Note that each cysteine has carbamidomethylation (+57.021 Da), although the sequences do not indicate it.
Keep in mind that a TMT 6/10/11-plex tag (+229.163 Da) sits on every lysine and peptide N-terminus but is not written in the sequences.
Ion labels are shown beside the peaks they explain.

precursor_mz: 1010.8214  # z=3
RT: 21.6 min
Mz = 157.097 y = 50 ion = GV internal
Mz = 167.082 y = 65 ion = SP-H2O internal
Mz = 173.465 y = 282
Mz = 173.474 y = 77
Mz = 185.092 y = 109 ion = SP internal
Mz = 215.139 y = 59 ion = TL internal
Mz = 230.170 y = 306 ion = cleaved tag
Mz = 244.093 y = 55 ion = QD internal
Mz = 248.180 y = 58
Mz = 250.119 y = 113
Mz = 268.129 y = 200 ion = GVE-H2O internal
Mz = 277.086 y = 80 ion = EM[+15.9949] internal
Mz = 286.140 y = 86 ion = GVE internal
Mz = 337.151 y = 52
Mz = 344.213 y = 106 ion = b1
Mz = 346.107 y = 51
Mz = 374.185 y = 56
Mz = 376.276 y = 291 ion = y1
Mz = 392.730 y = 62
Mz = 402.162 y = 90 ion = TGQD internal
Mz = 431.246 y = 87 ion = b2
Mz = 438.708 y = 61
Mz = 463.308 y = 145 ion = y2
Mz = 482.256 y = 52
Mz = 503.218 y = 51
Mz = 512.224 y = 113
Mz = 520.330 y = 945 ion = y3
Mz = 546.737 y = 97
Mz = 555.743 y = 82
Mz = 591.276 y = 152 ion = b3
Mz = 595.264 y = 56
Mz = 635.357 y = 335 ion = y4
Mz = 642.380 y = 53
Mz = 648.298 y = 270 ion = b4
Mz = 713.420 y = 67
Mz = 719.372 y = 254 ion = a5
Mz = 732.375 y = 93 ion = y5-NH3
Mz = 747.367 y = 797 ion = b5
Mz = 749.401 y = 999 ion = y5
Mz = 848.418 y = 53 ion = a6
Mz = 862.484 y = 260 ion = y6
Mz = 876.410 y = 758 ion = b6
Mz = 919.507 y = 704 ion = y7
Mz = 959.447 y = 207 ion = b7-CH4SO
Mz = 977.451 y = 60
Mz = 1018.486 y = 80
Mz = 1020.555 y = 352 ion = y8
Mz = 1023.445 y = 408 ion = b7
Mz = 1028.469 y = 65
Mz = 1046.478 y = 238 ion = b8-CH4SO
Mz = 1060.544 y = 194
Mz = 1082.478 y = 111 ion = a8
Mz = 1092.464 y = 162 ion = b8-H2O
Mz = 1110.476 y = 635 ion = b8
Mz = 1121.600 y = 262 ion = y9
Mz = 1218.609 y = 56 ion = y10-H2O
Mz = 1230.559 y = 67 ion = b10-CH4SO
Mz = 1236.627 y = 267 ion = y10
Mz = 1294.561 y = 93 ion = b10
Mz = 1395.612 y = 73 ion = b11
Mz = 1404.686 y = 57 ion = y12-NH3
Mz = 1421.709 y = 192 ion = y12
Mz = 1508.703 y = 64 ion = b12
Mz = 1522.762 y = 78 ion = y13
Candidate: NSCGVEM[+15.9949]SPSTLTGQDTTGINDGSK
Assignment confidence: confident, 99%
Lower-ranked matches: none
Modifications: oxidation on M7 | Share of listed intensity explained: 86% | Protein: Cholesterol oxidase (CTHT_0027980, G0S7F7) | Taxon: Chaetomium thermophilum | Observed mass: 3029.442 Da | Order not fixed by the main ion series: P9-S10, G14-Q15

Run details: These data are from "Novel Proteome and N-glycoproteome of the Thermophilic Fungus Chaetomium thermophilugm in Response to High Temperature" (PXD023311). The biological source of the sample is Thermochaetoides thermophila. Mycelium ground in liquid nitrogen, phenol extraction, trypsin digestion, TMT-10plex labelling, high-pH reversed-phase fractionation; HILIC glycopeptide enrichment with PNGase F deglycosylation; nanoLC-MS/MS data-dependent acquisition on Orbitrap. The sample: strain: CGMCC 3.17990; material: mycelium; medium: CCM medium; time: 3 days growth; temperature: 30, 50 and 55 °C mixed in one TMT set; fraction: 4. Digestion was done with trypsin. Run on Q Exactive Plus, fragmented with HCD.